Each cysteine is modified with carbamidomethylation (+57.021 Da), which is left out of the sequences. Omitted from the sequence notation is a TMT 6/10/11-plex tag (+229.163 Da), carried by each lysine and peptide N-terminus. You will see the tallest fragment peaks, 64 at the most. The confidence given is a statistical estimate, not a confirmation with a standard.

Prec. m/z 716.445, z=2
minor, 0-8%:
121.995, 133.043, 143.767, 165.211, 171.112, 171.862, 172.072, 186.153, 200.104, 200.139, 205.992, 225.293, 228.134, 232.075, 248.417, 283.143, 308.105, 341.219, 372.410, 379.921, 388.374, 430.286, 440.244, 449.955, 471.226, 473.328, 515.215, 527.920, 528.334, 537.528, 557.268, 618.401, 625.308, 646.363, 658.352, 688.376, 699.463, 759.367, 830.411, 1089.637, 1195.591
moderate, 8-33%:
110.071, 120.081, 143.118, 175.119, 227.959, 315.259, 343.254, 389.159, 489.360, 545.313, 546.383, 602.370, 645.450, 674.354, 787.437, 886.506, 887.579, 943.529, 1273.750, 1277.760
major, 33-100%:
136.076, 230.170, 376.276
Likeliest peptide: LSDELVGLK (99%)
Modifications: only the fixed ones | Elemental formula: C59[13C]8H116N12[15N]2O19 | Theoretical neutral mass: 1430.8750 Da | Cleavages seen: 8 of 8 | Protein match: Structural maintenance of chromosomes protein (glu, Q9U6I2) | Location: 486-494 | Stretches of unproven order: none
Assigned peaks: whole tag 230.170, y1 376.276, b5 787.437, b4 674.354, y3 546.383, b3 545.313, b1 343.254, b6 886.506, b7 943.529, y4 645.450, a1 315.259, y6 887.579, y2 489.360, y8 1089.637, a4 646.363, b2 430.286

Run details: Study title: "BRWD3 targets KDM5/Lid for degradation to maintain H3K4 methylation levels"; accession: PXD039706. organism=Drosophila melanogaster. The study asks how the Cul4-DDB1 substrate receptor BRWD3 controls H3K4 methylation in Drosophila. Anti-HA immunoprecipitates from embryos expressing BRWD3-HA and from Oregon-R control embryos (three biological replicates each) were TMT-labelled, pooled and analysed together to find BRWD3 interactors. The protease used was trypsin. Spectra were acquired by HCD fragmentation; the instrument was Orbitrap Fusion.